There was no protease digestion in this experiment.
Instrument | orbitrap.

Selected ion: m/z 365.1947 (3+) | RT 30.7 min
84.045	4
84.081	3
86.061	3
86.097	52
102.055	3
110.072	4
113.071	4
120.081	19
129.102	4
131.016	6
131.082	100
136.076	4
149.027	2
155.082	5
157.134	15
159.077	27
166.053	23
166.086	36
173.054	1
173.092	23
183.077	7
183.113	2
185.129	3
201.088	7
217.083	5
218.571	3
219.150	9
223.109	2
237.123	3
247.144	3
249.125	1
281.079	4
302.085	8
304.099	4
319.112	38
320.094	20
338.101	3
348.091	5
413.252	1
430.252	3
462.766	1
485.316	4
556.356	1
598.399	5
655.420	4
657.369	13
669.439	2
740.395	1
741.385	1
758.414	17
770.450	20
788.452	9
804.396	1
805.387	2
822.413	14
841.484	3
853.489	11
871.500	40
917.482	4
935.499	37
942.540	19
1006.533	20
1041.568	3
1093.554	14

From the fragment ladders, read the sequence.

The neutral mass of the precursor (m/z 365.1947, 3+) is 1092.562 Da.

y ladder from the C-terminus, baseline water + proton = 19.018:
y1 166.053: +147.035 = M(+15.99)
y2 281.079: +115.026 = D
y3 338.101: +57.022 = G
y 822.413: +484.312 = a gap that this step does not resolve
y 935.499: +113.086 = L/I
y 1006.533: +71.034 = A
Final y -> MH+: 87.04 = S

Putting the steps together: SAL[gap 484.312]GDM(+15.99). This is not a full sequence. I and L are not distinguished.

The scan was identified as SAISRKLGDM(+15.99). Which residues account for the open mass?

SRKL weighs 484.312, for the gap of 484.312.
The peptide's calculated mass is 1092.560 Da.

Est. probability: 0.99
Annotation: 84.081 [immonium K-NH3], 86.097 [immonium L/I], 102.055 [y1-CH4SO+], 131.082 [a2+], 157.134 [int AI-CO], 159.077 [b2+], 166.053 [y1+], 173.054 [int GD], 185.129 [int AI], 217.083 [y2-CH4SO+], 281.079 [y2+], 320.094 [y3-H2O+], 338.101 [y3+], 485.316 [int ISRK], 758.414 [y7-CH4SO+], 804.396 [y7-H2O+], 805.387 [y7-NH3+], 822.413 [y7+], 871.500 [y8-CH4SO+], 917.482 [y8-H2O+], 935.499 [y8+], 942.540 [y9-CH4SO+], 1006.533 [y9+]